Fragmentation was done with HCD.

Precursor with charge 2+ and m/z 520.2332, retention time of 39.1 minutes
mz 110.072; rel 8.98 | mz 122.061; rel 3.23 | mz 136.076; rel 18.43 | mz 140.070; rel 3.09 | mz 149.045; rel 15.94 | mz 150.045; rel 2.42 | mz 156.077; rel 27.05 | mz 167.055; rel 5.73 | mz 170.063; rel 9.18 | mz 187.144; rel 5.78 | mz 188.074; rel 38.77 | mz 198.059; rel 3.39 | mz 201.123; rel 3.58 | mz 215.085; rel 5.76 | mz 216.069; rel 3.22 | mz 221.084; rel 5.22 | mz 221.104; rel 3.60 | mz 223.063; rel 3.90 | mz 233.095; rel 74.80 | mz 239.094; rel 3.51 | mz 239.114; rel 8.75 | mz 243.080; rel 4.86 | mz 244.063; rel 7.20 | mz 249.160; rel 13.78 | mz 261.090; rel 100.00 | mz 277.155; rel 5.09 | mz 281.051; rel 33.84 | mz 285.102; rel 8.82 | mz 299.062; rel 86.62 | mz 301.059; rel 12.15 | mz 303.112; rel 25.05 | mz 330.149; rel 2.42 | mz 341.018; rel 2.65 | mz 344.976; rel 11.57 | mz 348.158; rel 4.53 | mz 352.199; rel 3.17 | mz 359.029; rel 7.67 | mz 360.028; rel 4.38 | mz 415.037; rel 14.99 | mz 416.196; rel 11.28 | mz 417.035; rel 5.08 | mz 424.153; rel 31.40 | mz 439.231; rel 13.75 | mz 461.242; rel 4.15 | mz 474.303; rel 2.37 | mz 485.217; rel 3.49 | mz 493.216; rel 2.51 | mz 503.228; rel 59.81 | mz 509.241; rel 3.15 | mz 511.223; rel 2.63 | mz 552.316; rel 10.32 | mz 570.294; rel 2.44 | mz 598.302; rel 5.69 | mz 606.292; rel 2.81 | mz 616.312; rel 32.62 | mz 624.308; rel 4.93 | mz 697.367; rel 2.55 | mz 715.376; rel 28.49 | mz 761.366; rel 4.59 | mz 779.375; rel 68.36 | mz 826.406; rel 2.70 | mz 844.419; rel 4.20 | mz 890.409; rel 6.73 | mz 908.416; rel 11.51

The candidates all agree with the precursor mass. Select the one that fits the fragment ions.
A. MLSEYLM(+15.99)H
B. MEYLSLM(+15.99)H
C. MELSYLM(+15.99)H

B, MEYLSLM(+15.99)H.

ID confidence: 99%
Matched peaks:
m/z 110.072: imm. H
m/z 136.076: imm. Y
m/z 156.077: y1+
m/z 201.123: internal-LS
m/z 233.095: a2+
m/z 239.114: y2-CH4SO+
m/z 243.080: b2-H2O+
m/z 249.160: internal-YL-CO
m/z 261.090: b2+
m/z 277.155: internal-YL
m/z 285.102: y2-H2O+
m/z 303.112: y2+
m/z 330.149: internal-SLM(+15.99)-H2O
m/z 348.158: internal-SLM(+15.99)
m/z 352.199: y3-CH4SO+
m/z 416.196: y3+
m/z 424.153: b3+
m/z 439.231: y4-CH4SO+
m/z 461.242: internal-LSLM(+15.99)
m/z 485.217: y4-H2O+
m/z 503.228: y4+
m/z 511.223: parent-H2O++
m/z 552.316: y5-CH4SO+
m/z 598.302: y5-H2O+
m/z 616.312: y5+
m/z 715.376: y6-CH4SO+
m/z 761.366: y6-H2O+
m/z 779.375: y6+
m/z 844.419: y7-CH4SO+
m/z 890.409: y7-H2O+
m/z 908.416: y7+